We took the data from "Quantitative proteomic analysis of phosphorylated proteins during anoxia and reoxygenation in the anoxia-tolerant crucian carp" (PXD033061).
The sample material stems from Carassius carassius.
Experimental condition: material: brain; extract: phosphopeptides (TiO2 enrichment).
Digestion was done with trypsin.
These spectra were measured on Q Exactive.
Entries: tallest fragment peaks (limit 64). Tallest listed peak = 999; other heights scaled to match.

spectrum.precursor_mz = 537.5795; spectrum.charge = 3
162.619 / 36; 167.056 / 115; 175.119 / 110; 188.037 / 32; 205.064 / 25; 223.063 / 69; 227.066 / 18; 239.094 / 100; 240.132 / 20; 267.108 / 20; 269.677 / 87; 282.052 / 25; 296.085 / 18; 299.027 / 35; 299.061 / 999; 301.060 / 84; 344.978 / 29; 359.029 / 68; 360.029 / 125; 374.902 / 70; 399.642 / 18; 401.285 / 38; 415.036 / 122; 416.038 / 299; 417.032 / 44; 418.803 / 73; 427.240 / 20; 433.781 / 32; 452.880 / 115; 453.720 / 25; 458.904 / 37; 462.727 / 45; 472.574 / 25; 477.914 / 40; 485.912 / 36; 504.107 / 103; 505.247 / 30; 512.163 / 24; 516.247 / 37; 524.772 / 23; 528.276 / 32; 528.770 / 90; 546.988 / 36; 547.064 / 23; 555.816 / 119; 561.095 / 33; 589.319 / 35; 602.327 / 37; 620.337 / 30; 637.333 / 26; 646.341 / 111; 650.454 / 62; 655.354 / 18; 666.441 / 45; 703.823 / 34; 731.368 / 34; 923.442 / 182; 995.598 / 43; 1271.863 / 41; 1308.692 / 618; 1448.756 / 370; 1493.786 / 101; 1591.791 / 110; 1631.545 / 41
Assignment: GM[+15.9949]S[+79.9663]EDESLKHIIR
How sure: almost certain
Next best: none
Molecular formula: C63H108N19O26PS
Theoretical neutral mass: 1609.7171 Da
Error: -0.3 ppm
Protein: Leucine-rich repeat flightless-interacting protein 2 (LOC113068161, A0A6P6MJF4)
Protein positions: 20-32
Observed mass: 1609.717 Da
Matched peaks:
175.119 y1
205.064 b2
269.677 y4++
401.285 y3
433.781 y7++
516.247 parent-CH4SO+++
555.816 y9++
620.337 y10++
666.441 y5
995.598 y8
1308.692 y11-H3PO4